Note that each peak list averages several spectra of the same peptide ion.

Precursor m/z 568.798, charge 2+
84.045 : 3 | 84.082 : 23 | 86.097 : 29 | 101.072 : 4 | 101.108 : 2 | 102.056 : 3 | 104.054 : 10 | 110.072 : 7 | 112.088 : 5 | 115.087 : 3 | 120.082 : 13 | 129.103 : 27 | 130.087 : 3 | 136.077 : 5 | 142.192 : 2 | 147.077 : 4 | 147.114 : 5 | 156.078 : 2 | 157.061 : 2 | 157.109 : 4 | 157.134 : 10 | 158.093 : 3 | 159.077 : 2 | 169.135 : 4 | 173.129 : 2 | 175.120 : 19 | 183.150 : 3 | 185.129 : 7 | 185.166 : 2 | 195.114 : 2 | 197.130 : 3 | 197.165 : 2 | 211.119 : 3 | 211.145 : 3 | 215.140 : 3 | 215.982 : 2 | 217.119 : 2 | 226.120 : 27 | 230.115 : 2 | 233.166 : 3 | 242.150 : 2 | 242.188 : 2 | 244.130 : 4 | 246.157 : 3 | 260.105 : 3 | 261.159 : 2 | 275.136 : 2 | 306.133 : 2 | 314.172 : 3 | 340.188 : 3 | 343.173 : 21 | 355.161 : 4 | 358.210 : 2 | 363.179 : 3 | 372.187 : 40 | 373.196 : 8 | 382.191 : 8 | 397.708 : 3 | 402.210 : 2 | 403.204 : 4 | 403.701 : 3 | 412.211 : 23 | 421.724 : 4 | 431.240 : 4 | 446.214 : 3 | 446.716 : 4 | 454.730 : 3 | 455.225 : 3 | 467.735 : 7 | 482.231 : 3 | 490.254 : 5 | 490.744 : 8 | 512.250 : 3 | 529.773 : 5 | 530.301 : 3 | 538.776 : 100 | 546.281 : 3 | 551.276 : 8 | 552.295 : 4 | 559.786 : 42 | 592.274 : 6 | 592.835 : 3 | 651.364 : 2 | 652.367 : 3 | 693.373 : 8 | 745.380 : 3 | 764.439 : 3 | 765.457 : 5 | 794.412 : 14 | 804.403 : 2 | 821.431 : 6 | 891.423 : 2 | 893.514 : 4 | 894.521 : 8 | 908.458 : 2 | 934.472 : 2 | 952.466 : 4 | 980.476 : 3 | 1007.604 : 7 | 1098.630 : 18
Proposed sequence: ALMQYVQQR
Match probability: 99%
Lower-ranked matches: none
Elemental formula: C49H81N15O14S | Calculated monoisotopic mass: 1135.5808 Da | Intensity explained: 25% | From protein: Peptidyl-lysine N-acetyltransferase YiaC (yiaC, P37664) | Organism: Escherichia coli | Stretches of unproven order: A1-L2
Annotation: 84.045 -> imm(Q-NH3), 86.097 -> imm(L/I), 101.072 -> imm(Q), 104.054 -> imm(M), 112.088 -> imm(R-NH3), 136.077 -> imm(Y), 157.109 -> y1-H2O, 157.134 -> a2, 158.093 -> y1-NH3, 175.120 -> y1, 185.129 -> b2, 373.196 -> internal LMQ, 431.240 -> y3, 530.301 -> y4, 559.786 -> precursor-H2O++, 693.373 -> y5, 804.403 -> y6-NH3, 821.431 -> y6, 952.466 -> y7

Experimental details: The sample under study is from Escherichia coli. The data were collected using HCD fragmentation.